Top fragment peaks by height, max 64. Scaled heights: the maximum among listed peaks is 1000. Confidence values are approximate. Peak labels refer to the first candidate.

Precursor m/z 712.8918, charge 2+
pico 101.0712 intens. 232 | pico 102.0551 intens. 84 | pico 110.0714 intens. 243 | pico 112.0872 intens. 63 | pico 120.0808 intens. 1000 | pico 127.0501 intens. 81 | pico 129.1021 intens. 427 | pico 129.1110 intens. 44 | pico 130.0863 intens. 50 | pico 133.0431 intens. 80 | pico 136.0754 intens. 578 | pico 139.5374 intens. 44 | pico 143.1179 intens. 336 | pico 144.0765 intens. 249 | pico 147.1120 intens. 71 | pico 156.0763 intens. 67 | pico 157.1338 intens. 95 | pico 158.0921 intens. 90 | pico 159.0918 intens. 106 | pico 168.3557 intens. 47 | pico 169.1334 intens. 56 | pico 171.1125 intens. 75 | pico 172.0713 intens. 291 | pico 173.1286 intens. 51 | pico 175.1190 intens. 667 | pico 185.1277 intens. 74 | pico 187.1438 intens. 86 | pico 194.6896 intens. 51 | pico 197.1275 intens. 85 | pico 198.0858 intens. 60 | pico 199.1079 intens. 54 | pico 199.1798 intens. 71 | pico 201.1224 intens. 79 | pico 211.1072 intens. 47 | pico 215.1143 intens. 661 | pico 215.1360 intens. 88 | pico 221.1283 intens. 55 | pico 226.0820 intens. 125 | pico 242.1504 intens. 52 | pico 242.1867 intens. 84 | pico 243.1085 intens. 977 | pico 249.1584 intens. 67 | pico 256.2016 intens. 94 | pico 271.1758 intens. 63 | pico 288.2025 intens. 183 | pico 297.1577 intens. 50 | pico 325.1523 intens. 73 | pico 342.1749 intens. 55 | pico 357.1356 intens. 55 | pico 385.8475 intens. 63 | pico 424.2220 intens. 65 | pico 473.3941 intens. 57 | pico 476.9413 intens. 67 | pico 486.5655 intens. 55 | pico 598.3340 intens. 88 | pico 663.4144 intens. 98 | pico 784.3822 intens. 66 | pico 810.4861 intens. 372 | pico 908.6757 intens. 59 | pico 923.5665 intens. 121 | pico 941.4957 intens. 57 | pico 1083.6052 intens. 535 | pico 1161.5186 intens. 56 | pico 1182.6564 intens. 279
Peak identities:
| m/z | ion |
|---|---|
| 175.1190 | y1 |
| 288.2025 | y2 |
| 663.4144 | y5 |
| 810.4861 | y6 |
| 923.5665 | y7 |
| 1083.6052 | y8 |
| 1182.6564 | y9 |
| 172.0713 | b1 |
| 243.1085 | b2 |
| 342.1749 | b3 |
| 158.0921 | y1-NH3 |
| 271.1758 | y2-NH3 |
| 226.0820 | b2-NH3 |
| 325.1523 | b3-NH3 |
| 144.0765 | a1 |
| 215.1143 | a2 |
| 143.1179 | int AV-CO |
| 171.1125 | int AV |
| 424.2220 | int IFY |
| 112.0872 | Imm-R-NH3 |
| 120.0808 | Imm-F |
| 133.0431 | Imm-C(cam) |
| 136.0754 | Imm-Y |
Possible peptides: {"(+57.02)-NAVC(+57.02)IFYLVLR": "75%"}
Precursor neutral mass: 1423.769 Da

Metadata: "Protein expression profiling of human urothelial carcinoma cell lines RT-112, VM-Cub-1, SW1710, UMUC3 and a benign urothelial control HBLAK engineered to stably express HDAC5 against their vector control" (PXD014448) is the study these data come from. Species sampled: Homo sapiens. Protease for the digest: trypsin. Peptides were fragmented with HCD and the spectra were recorded on Q Exactive.